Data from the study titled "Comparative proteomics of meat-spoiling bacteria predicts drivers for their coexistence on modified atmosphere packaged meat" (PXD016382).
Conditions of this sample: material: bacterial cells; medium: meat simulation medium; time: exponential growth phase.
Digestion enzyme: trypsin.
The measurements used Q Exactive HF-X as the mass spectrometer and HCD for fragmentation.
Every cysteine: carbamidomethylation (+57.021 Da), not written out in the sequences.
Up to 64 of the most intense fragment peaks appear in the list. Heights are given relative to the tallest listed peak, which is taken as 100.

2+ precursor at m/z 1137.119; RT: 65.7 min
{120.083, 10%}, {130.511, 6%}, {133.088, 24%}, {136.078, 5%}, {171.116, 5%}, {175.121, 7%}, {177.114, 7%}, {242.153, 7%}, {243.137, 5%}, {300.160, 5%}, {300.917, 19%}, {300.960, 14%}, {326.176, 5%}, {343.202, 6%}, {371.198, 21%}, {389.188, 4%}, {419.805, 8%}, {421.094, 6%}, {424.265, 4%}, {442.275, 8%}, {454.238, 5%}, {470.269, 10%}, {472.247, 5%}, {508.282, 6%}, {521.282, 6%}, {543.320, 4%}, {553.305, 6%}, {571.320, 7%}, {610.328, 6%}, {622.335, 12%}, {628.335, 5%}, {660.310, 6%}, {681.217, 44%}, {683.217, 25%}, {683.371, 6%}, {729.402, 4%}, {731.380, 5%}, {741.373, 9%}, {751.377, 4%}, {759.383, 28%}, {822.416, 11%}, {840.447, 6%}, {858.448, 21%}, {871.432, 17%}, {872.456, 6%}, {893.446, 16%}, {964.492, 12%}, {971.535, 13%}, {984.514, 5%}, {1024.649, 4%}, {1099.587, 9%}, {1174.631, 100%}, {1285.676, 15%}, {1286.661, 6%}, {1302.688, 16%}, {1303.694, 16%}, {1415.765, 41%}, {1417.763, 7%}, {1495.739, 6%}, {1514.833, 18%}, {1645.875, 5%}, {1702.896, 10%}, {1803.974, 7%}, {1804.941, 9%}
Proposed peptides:
1. AGLEVTGMVLQPLAAAETCLTK | 0.99
PTMs: only the fixed ones; Molecular formula: C98H169N25O32S2; Monoisotopic mass: 2272.1807 Da; Explained intensity: 63%; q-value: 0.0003; From protein: Cell division protein FtsA (ftsA, A0A1D2LTL3); Species: Brochothrix thermosphacta; Observed mass: 2272.223 Da; Order not shown by the fragments: A1-L3, P12-L13, C19-K22
Matched peaks:
internal-GL: 171.116
b3: 242.153
internal-LE: 243.137
internal-GLE: 300.160
a4: 343.202
b4: 371.198
internal-VTGM: 389.188
a5: 442.275
b5: 470.269
y4: 521.282
a6: 543.320
b6-H2O: 553.305
b6: 571.320
b7-H2O: 610.328
y5: 622.335
b7: 628.335
a8: 731.380
b8-H2O: 741.373
y6: 751.377
b8: 759.383
y7: 822.416
b9-H2O: 840.447
b9: 858.448
y8: 893.446
y9: 964.492
b10: 971.535
b11: 1099.587
y11: 1174.631
y12-NH3: 1285.676
y12: 1302.688
y12 13C: 1303.694
y13: 1415.765
y14: 1514.833
y15: 1645.875
y16: 1702.896
y17: 1803.974